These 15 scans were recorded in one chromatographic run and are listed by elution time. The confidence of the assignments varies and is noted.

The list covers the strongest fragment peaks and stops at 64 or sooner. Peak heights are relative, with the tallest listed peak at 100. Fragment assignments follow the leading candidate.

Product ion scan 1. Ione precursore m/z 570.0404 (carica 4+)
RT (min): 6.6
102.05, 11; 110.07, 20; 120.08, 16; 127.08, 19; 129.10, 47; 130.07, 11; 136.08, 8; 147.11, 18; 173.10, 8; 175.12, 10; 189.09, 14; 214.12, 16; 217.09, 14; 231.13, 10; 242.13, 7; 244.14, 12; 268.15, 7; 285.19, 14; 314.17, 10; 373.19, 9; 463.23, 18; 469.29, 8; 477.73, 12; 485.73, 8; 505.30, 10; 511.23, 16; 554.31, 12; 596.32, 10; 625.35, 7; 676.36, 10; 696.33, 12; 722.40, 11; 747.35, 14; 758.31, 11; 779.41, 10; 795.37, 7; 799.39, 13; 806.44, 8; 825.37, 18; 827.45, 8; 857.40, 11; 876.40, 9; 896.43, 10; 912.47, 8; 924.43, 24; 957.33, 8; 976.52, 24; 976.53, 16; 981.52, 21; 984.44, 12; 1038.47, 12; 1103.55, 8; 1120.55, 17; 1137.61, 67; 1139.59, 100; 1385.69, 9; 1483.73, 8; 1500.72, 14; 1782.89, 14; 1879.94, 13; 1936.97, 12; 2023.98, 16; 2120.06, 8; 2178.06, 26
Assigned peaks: nothing assigned
Match: unassigned
Precursor neutral mass: 2276.132 Da

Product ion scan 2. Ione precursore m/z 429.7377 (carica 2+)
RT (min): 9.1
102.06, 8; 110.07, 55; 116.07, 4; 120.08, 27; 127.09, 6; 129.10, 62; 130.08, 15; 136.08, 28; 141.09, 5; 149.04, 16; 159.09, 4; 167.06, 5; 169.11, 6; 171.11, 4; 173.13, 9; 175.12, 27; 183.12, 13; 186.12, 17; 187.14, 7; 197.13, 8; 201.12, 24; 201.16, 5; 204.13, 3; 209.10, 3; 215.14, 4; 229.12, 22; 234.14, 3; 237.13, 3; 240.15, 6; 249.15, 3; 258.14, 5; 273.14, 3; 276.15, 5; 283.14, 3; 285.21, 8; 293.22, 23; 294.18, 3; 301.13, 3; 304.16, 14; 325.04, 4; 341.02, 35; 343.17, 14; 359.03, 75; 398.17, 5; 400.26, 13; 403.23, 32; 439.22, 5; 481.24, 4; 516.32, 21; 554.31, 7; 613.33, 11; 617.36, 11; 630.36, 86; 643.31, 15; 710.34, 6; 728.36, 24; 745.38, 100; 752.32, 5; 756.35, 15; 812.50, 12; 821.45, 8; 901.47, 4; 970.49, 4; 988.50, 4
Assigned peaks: y1 at 175.12 | y2 at 304.16 | y3 at 403.23 | y4 at 516.32 | y5 at 630.36 | y6 at 745.38 | b2 at 229.12 | b3 at 343.17 | y5-17 at 613.33 | y6-17 at 728.36 | b4-17 at 439.22 | a2 at 201.12 | immonium E at 102.06
Match: LDNLVER
Match confidence: 0.98
Elemental formula: C36H63N11O13; Precursor neutral mass: 857.461 Da; Stretches of unproven order: none

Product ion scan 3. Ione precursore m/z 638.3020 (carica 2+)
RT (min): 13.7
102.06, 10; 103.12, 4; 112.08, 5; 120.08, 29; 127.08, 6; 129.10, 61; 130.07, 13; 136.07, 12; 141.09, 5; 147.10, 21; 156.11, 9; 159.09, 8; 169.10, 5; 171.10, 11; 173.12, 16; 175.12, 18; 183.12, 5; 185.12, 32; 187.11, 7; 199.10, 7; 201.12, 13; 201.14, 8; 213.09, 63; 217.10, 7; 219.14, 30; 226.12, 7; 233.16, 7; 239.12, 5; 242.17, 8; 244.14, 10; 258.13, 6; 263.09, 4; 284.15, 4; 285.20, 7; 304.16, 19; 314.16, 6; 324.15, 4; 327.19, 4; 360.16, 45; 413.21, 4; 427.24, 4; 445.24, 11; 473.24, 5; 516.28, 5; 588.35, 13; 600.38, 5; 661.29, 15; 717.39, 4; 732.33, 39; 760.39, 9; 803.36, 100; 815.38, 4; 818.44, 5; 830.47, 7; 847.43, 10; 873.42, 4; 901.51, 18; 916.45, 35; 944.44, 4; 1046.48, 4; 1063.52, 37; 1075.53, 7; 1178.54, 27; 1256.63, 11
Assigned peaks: nothing assigned
Match: not identified
Precursor neutral mass: 1274.589 Da

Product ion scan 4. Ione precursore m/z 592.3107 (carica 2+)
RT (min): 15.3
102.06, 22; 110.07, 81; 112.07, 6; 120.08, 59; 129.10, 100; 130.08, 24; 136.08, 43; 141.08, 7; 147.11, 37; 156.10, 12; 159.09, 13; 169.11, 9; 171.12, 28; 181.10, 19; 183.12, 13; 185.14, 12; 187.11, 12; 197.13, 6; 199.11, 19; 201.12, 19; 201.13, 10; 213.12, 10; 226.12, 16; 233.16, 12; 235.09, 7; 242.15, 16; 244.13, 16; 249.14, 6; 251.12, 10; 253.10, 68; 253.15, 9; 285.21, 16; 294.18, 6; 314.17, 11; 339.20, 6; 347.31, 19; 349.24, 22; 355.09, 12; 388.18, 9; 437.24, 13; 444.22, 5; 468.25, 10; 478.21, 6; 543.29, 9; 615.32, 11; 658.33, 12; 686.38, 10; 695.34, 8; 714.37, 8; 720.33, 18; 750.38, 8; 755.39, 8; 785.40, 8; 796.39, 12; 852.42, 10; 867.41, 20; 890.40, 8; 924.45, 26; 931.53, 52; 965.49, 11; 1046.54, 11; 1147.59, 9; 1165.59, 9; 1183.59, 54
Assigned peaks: y8 at 931.53 | y9 at 1046.54 | b2 at 253.10 | b4 at 478.21 | b6 at 720.33 | b7 at 867.41 | y2-17 at 201.12 | internal PQL at 339.20 | internal PQLE at 468.25 | internal PQLEF at 615.32 | immonium E at 102.06 | immonium H at 110.07 | immonium F at 120.08
Match: HDPQLEFVAK
Match confidence: 0.60
Precursor neutral mass: 1182.607 Da

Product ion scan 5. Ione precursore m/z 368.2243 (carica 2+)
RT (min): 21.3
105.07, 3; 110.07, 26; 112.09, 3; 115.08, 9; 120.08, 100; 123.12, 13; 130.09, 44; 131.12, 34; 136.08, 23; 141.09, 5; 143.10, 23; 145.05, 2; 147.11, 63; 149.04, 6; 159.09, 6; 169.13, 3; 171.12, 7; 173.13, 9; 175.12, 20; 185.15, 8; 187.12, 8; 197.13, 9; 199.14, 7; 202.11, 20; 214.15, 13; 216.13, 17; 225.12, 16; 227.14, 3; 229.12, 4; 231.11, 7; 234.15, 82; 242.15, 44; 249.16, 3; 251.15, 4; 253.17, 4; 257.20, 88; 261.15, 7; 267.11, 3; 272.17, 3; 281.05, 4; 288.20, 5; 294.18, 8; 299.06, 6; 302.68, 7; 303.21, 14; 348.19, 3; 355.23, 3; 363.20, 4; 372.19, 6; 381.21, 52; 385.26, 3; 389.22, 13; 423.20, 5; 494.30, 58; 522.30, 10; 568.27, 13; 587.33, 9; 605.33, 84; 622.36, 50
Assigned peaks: y1 at 147.11 | y2 at 234.15 | y3 at 381.21 | y4 at 494.30 | b3 at 242.15 | b4 at 355.23 | y1-17 at 130.09 | y2-18 at 216.13 | y3-18 at 363.20 | a3 at 214.15 | internal LFS at 348.19 | immonium F at 120.08
Match: ALGLFSK
Match confidence: 0.25
Not ruled out: LAVAYAK - 0.15
Different peptides fit this precursor.
Precursor neutral mass: 734.434 Da

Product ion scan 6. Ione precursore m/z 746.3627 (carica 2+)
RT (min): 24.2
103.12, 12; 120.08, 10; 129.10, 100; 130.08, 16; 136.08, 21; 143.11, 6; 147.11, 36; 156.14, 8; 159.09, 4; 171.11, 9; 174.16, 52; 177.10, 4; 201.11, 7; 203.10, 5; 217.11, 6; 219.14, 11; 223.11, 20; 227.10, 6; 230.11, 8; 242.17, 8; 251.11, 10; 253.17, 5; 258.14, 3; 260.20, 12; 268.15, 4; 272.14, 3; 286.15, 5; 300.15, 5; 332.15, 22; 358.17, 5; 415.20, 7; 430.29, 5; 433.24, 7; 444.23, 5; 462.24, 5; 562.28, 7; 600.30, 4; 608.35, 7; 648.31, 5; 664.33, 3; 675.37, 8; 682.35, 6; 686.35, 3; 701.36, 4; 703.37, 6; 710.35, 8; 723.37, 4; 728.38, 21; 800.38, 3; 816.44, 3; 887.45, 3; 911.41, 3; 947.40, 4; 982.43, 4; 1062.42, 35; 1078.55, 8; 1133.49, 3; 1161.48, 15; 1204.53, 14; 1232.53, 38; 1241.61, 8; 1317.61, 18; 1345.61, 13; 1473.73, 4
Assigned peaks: y1 at 147.11 | y2 at 260.20 | y7 at 816.44 | y9 at 1078.55 | y10 at 1241.61 | b8 at 1062.42 | b9 at 1161.48 | b10 at 1232.53 | b11 at 1345.61 | y1-18 at 129.10 | a2 at 223.11 | a9 at 1133.49 | a10 at 1204.53 | a11 at 1317.61 | immonium F at 120.08 | immonium Y at 136.08
Match: SYYFDRDDVALK
Match confidence: 0.85
Elemental formula: C68H98N16O22; Precursor neutral mass: 1490.711 Da; Stretches of unproven order: S1-Y2, F4-D5, R6-D8

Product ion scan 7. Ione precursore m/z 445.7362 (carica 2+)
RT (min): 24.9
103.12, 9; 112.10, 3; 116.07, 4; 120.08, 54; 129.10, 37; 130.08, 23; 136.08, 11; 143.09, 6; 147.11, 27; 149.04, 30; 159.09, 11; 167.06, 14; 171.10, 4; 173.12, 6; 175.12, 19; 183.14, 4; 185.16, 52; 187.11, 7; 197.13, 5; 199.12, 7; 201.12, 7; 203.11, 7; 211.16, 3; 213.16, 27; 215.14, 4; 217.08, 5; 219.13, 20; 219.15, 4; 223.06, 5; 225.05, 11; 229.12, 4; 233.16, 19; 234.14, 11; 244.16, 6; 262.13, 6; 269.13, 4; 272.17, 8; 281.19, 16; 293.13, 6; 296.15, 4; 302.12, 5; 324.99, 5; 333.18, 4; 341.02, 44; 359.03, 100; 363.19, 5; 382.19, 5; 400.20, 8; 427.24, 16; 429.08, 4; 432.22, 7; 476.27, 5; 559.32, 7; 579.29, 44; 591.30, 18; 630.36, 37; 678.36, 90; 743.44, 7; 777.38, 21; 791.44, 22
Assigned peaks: y1 at 147.11 | y2 at 234.14 | y3 at 363.19 | y4 at 476.27 | y5 at 591.30 | y5^2 at 296.15 | y6 at 777.38 | immonium W at 159.09
Match: IWDLESK
Match confidence: 0.90
Elemental formula: C41H63N9O13; Precursor neutral mass: 889.458 Da; Stretches of unproven order: none

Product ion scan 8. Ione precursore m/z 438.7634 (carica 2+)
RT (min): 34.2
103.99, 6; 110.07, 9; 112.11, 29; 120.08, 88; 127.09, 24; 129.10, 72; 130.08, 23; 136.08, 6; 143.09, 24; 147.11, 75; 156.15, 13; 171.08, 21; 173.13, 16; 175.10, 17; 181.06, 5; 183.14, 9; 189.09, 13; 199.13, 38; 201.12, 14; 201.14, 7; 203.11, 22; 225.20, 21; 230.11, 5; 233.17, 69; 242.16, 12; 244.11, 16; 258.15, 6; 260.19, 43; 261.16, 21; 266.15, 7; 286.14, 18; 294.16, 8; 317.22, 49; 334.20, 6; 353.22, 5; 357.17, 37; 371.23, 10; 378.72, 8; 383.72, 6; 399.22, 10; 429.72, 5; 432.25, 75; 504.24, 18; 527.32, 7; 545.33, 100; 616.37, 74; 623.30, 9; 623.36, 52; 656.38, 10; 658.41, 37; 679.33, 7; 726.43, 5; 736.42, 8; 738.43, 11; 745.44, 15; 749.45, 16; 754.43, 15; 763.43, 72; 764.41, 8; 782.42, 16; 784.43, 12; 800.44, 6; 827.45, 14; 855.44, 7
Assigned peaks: y1 at 147.11 | y5 at 616.37 | y6 at 763.43 | b2 at 261.16 | y1-18 at 129.10 | a2 at 233.17 | internal LQD at 357.17 | internal FLQD at 504.24 | immonium F at 120.08
Match: IFLQDIK
Match confidence: 0.30
Precursor neutral mass: 875.512 Da

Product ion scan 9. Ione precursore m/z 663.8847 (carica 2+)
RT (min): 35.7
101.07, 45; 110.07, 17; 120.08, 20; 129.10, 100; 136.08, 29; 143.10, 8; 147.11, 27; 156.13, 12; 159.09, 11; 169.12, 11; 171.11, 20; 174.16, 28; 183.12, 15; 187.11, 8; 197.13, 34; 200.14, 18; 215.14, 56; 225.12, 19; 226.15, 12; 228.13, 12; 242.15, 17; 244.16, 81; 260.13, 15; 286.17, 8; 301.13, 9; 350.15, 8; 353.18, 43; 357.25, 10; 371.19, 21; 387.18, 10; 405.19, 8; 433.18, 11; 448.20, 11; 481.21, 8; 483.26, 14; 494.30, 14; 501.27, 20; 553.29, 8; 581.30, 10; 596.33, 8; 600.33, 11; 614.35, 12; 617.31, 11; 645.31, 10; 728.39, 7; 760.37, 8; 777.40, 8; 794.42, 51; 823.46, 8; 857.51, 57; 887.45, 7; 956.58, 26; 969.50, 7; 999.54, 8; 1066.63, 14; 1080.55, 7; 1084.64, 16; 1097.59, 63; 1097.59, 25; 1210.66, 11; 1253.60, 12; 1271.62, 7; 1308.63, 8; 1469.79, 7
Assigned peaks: y2 at 244.16 | y3 at 357.25 | y8 at 857.51 | y9 at 956.58 | y10 at 1084.64 | b3 at 371.19 | y10-18 at 1066.63 | b2-18 at 225.12 | b3-18 at 353.18 | a2 at 215.14
Match: EIQVSQTLAIPK
Match confidence: 0.90
Elemental formula: C59H103N15O19; Precursor neutral mass: 1325.755 Da; Stretches of unproven order: E1-I2, S5-A9, P11-K12

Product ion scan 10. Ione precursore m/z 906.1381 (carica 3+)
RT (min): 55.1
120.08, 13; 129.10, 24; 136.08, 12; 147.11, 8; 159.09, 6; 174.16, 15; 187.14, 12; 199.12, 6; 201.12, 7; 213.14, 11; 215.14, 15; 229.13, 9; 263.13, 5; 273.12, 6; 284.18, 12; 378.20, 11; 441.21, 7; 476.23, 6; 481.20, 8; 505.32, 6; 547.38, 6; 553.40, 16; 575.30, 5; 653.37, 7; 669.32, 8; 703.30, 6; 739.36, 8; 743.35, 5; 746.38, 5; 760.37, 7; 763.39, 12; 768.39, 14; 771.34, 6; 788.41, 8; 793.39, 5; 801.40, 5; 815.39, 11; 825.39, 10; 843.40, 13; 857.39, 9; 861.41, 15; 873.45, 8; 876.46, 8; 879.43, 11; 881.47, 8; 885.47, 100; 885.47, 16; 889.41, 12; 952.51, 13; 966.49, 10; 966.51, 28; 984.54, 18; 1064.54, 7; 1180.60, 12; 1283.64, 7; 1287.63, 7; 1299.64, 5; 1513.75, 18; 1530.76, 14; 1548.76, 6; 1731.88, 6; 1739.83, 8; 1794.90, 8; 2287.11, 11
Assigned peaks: y4 at 476.23 | y5 at 575.30 | y8 at 788.41 | y9 at 885.47 | y10 at 984.54 | b2 at 215.14 | b3 at 378.20 | b7 at 763.39 | b10 at 1064.54 | y2-17 at 201.12 | y10-18 at 966.51 | y26-17^2 at 1299.64 | b7-17 at 746.38 | a2 at 187.14 | internal SGQ at 273.12 | internal PASGQ at 441.21 | immonium Y at 136.08
Match: TIYISGQIGMDPASGQLVPGGVVEEAK
Match confidence: 0.90
Elemental formula: C119H194N30O40S; Precursor neutral mass: 2715.392 Da; Stretches of unproven order: T1-I2, I4-Q7, I8-M10, D11-L17, G20-V22, E24-K27

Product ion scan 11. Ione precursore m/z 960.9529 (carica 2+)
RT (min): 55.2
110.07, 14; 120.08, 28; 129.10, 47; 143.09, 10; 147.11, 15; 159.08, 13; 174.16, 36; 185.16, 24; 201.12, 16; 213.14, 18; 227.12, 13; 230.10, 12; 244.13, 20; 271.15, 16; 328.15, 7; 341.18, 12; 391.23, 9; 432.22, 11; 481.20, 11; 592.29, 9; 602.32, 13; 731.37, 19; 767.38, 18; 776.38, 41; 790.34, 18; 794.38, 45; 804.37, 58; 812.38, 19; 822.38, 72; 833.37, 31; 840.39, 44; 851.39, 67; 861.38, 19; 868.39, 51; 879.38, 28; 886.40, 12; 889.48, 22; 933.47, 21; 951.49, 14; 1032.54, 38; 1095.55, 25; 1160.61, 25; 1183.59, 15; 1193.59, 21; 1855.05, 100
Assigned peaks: nothing assigned
Match: unknown
Precursor neutral mass: 1919.891 Da

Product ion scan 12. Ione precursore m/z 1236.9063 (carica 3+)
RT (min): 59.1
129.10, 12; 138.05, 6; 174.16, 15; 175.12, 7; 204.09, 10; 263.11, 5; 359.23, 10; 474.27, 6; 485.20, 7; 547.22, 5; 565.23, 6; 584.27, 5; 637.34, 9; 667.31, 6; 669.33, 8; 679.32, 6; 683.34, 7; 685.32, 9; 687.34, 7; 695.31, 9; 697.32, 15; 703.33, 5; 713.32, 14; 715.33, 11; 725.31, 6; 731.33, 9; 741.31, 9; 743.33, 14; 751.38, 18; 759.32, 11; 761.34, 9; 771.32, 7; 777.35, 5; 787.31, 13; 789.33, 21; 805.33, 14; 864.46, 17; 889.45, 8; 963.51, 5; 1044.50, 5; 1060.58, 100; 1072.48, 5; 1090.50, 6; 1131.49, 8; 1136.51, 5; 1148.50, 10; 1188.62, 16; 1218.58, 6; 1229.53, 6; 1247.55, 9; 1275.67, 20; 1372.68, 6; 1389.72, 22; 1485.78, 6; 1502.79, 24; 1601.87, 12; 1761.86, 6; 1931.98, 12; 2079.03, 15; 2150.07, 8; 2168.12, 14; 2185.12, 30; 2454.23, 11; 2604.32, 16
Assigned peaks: nothing assigned
Match: no peptide assigned
Precursor neutral mass: 3707.697 Da

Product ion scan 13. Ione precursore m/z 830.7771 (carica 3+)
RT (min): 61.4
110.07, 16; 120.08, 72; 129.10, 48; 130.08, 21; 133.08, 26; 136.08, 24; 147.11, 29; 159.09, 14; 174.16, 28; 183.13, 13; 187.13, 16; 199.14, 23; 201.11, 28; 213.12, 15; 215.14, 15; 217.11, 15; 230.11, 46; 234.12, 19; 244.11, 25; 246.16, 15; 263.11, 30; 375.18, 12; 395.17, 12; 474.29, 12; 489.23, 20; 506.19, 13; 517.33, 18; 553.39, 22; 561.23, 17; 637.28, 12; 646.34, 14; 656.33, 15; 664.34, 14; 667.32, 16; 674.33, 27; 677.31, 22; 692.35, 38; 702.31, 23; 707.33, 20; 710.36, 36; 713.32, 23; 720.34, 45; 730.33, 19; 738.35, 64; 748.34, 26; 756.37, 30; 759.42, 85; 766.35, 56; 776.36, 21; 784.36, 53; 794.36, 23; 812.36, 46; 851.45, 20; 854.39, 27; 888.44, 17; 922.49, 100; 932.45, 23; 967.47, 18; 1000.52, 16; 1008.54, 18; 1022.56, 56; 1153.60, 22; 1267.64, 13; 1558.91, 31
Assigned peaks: nothing assigned
Match: unassigned
Precursor neutral mass: 2489.309 Da

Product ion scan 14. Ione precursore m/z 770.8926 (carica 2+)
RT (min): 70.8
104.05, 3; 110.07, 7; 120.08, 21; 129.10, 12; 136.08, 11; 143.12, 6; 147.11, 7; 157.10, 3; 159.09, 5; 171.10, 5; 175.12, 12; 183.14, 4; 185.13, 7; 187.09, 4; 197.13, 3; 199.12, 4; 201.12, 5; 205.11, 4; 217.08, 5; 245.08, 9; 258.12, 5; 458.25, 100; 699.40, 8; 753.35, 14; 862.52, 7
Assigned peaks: nothing assigned
Match: not identified
Precursor neutral mass: 1539.771 Da

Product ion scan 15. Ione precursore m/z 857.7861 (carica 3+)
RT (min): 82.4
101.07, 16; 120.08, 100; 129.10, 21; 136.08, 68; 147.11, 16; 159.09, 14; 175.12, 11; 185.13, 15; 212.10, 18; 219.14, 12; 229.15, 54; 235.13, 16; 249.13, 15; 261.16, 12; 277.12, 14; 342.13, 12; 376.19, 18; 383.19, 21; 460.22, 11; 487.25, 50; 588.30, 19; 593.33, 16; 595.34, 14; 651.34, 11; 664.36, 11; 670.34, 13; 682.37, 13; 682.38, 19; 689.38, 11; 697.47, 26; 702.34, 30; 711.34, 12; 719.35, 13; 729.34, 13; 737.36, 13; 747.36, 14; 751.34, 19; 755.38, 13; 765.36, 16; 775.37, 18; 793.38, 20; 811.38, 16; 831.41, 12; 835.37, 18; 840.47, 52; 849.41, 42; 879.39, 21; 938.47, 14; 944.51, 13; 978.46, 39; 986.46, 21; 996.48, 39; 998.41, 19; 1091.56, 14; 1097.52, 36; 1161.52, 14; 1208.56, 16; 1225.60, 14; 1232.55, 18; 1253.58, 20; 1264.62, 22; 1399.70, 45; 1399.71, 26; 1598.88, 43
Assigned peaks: nothing assigned
Match: not identified
Precursor neutral mass: 2570.336 Da

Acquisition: enzyme=trypsin.